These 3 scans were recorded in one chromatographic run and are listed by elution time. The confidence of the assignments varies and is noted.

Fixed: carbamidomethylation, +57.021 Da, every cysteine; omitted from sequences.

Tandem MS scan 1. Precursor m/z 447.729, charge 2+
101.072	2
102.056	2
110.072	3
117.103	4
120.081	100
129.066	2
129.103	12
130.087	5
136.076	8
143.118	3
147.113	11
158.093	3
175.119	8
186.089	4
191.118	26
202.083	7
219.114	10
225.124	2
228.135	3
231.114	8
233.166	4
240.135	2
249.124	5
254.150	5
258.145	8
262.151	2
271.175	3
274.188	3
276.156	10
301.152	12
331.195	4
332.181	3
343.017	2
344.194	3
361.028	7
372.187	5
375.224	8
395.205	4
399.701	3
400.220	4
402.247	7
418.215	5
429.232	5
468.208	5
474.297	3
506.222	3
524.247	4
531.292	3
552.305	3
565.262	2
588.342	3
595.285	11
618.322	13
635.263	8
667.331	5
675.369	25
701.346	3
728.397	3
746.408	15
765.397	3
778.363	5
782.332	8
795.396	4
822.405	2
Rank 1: VQDYIEK 0.90
Mods: none
Theoretical neutral mass: 893.4494 Da
Matched intensity: 17%
Bonds covered: 6 of 6
Peak annotations:
Imm-Q 101.072
Imm-E 102.056
y1-H2O 129.103
y1-NH3 130.087
Imm-Y 136.076
y1 147.113
b2 228.135
y2-H2O 258.145
y2 276.156
b4 506.222
y4 552.305
y5 667.331
y6-NH3 778.363
y6 795.396
Probably co-isolated: FASNVVEK, 2+, precursor 447.24. Ions: b2 219.114, y3 375.224, y4 474.297, b6 618.322, y6 675.369, y7 746.408

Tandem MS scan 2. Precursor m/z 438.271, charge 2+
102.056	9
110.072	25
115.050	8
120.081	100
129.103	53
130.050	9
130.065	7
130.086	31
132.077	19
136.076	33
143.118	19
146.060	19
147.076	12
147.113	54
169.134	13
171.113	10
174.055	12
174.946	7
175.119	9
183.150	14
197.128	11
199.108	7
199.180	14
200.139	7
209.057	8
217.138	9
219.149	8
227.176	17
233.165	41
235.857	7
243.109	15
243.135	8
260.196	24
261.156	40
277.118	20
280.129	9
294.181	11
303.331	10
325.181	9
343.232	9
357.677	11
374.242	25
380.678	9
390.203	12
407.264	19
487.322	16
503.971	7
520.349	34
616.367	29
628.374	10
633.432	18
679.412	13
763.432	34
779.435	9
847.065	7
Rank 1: NQILFLK 0.85; else something else 0.15
Mods: none
Theoretical neutral mass: 874.5276 Da
Matched intensity: 37%
Bonds covered: 5 of 6
Peak annotations:
Imm-F 120.081
y1-H2O 129.103
y1-NH3 130.086
y1 147.113
b2 243.109
y2 260.196
ILF internal 374.242
y3 407.264
y4 520.349
y5 633.432

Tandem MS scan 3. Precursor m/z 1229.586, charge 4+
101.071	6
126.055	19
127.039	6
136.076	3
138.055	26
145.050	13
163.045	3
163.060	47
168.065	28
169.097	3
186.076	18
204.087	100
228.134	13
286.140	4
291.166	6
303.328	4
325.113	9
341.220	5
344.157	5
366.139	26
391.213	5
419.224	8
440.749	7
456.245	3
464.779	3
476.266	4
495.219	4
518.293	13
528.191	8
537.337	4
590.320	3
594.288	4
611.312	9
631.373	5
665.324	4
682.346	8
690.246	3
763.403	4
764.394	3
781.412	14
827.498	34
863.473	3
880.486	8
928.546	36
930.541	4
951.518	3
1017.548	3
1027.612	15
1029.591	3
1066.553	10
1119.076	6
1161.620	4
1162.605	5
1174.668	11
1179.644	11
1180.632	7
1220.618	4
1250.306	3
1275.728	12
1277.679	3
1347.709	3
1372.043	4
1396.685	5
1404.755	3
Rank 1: no confident match

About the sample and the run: The protease used was trypsin. Precursor fragmentation: HCD.